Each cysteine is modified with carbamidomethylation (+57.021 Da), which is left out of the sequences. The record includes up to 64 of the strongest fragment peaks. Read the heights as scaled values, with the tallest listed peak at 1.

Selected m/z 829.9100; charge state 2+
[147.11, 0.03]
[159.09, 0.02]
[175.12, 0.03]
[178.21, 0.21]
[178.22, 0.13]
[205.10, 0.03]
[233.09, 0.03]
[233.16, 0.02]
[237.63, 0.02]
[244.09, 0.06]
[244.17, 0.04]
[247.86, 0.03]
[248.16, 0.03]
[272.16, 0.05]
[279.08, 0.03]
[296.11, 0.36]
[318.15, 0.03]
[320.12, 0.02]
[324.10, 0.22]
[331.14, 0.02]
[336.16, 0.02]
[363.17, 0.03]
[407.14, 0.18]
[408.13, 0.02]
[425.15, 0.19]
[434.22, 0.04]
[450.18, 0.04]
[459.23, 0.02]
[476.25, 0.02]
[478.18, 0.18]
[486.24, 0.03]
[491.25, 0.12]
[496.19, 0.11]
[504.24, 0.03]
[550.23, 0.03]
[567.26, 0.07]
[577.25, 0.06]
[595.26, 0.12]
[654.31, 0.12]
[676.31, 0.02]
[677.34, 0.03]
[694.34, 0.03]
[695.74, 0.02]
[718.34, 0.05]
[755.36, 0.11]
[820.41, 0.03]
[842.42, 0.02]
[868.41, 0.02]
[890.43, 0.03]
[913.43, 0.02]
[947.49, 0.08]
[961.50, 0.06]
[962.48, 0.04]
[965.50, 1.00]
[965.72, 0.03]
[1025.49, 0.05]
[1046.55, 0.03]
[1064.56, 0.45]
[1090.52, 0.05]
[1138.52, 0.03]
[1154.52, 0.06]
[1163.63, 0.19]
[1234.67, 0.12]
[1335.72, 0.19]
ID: CYTAVVPLTYGGETK - secure, 99%
Theoretical neutral mass: 1657.8022 Da | Precursor mass error: +2.0 ppm | Backbone bonds with an ion: 11 of 14 | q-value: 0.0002 | Taxon: Macaca mulatta | Order taken from the database: C1-Y2, P7-L8, G12-E13
Peaks accounted for:
147.11 y1 +K
248.16 y2 +T
434.22 y4 +GE
491.25 y5 +G
654.31 y6 +Y
755.36 y7 +T
965.50 y9 +PL
1064.56 y10 +V
1163.63 y11 +V
1234.67 y12 +A
1335.72 y13 +T
324.10 b2 +CY
425.15 b3 +T
496.19 b4 +A
595.26 b5 +V
947.49 y9-18
1046.55 y10-18
407.14 b3-18
478.18 b4-18
577.25 b5-18
676.31 b6-18
296.11 a2
567.26 a5
244.09 GGE internal
272.16 TAV internal
318.15 YTA-18 internal
336.16 YTA internal

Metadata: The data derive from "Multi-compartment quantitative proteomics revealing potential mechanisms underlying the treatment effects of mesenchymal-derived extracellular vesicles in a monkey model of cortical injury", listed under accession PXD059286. This one is from Macaca mulatta. High Select depletion of abundant plasma proteins, detergent-cocktail extraction, precipitation and on-pellet trypsin digestion (SEPOD); nano-LC on 65 cm CSH C18 column, 180 min gradient, Orbitrap Fusion Lumos DDA, 240k MS1, HCD MS2 in Orbitrap. Conditions of this sample: material: depleted plasma; health: cortical injury of primary motor cortex; time: 14 days after injury (before second infusion). Digestion: trypsin. Note that the data were acquired on Orbitrap Fusion Lumos with HCD fragmentation.